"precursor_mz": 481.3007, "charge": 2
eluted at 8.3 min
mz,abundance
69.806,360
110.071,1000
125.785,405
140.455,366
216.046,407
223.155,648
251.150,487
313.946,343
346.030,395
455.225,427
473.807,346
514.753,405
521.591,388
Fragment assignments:
110.071 → H immonium
223.155 → a2
251.150 → b2
Rank 1: HLVISHKK, possible
Precursor neutral mass: 960.587 Da

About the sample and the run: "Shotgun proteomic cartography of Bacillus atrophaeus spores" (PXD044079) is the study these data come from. Derived from Bacillus atrophaeus ATCC 9372. Digestion enzyme: trypsin. The spectra were recorded on Q Exactive HF.